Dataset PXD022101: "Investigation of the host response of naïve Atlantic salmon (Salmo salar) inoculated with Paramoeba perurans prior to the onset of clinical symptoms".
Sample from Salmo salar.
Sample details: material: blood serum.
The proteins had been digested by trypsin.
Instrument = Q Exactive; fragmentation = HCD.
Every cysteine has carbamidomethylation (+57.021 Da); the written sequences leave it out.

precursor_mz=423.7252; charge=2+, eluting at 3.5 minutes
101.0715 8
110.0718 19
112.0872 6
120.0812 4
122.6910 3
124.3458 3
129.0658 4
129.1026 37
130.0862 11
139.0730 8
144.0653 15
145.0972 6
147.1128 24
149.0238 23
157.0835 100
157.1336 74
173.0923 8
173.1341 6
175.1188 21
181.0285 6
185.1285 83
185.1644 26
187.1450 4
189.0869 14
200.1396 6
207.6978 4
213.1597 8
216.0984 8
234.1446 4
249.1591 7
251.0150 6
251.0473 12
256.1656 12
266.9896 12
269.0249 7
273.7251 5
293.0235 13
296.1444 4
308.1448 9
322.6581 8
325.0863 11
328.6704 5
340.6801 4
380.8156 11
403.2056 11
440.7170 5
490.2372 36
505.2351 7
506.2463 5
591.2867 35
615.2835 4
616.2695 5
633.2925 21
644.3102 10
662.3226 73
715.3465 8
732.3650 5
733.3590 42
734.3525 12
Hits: {"IAATSGGNR": "99%"}
Elemental formula: C33H59N13O13
Monoisotopic mass: 845.4355 Da
Intensity explained: 48%
Backbone bonds with an ion: 6 of 8
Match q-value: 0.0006
Species: Salmo salar
Measured neutral mass: 845.436 Da
Assigned peaks: 112.0872 [imm. R-NH3], 145.0972 [internal AT-CO], 157.1336 [a(2)], 173.0923 [internal AT], 175.1188 [y(1)], 185.1285 [b(2)], 189.0869 [internal TS], 256.1656 [b(3)], 296.1444 [y(6)++], 322.6581 [y(7)-H2O++], 403.2056 [y(4)], 490.2372 [y(5)], 591.2867 [y(6)], 644.3102 [y(7)-H2O], 662.3226 [y(7)], 715.3465 [y(8)-H2O], 733.3590 [y(8)]